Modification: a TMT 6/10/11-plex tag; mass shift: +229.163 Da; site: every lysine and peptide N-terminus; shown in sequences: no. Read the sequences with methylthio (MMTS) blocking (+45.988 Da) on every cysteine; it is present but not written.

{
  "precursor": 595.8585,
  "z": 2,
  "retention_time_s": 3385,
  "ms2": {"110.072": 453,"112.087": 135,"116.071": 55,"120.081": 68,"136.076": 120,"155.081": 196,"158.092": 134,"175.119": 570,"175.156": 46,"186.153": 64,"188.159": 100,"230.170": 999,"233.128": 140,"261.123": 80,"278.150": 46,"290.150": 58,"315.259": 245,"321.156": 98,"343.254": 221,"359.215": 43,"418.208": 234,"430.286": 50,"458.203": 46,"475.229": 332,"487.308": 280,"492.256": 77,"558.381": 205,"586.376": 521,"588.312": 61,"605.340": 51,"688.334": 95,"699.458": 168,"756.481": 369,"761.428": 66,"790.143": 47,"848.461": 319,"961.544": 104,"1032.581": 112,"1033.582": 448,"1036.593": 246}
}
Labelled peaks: y1 +R at 175.119; y4 +GPY at 492.256; y5 +I at 605.340; y7 +GV at 761.428; y8 +S at 848.461; b1 +I at 343.254; b2 +S at 430.286; b3 +G at 487.308; b4 +V at 586.376; b5 +I at 699.458; b6 +G at 756.481; y1-NH3 at 158.092; y2-NH3 at 321.156; y3-NH3 at 418.208; y4-NH3 at 475.229; y5-NH3 at 588.312; a1 at 315.259; a4 at 558.381; internal-GP at 155.081; internal-PY-CO at 233.128; internal-PY at 261.123; Imm-R-NH3 at 112.087; Imm-Y at 136.076; tag ion at 230.170
Proposed peptide: ISGVIGPYR (0.99)
PTMs: only the fixed ones
Molecular formula: C52[13C]4H92N13[15N]O14
Precursor error: +0.2 ppm
Explained intensity: 74%
Backbone bonds with an ion: 7 of 8
From protein: Laminin subunit beta 1 (LAMB1, G1T7X6)
Position in protein: 1159-1167
Organism: Oryctolagus cuniculus
Neutral mass: 1189.702 Da

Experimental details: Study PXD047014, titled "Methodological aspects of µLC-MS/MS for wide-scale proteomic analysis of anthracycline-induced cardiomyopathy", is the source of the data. Sample from Oryctolagus cuniculus. The sample: strain: New Zealand White; material: left ventricular myocardium; tmt channels: daunorubicin-treated and saline control, 3 animals each. Protein digestion was performed with trypsin. MS2 spectra: HCD, acquired on Q Exactive.